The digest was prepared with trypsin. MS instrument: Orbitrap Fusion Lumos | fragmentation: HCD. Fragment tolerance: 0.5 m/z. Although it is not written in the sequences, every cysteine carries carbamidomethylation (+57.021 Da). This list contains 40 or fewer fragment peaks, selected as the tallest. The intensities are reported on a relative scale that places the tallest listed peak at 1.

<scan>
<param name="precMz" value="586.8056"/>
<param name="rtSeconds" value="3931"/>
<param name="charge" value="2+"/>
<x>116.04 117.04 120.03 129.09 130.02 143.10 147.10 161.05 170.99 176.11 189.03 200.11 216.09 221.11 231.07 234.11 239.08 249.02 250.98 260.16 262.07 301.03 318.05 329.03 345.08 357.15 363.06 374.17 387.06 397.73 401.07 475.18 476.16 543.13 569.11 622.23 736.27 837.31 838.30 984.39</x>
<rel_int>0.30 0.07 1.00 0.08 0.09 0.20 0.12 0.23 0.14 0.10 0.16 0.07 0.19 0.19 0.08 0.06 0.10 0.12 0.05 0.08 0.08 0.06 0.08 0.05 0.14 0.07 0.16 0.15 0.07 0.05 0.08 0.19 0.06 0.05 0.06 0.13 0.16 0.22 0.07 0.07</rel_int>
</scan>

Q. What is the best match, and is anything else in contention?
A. STFTNFTNIK
Reliability: 0.99

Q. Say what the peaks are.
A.
120.03: imm. F
129.09: y1-H2O
130.02: y1-NH3
147.10: y1
161.05: a2
170.99: b2-H2O
189.03: b2
260.16: y2
318.05: b3-H2O
357.15: y3-NH3
374.17: y3
475.18: y4
476.16: y4 13C
543.13: y9^2
622.23: y5
736.27: y6
837.31: y7
838.30: y7 13C
984.39: y8

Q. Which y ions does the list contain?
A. y1, y2, y3, y4, y5, y6, y7, y8 and y9.

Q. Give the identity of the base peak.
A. Ion imm. F is the peak at m/z 120.03: the immonium ion of phenylalanine.

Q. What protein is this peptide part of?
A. Uncharacterized protein ORF192 (ORF192, F1D1L6, Vibrio phage), residues 2 to 11.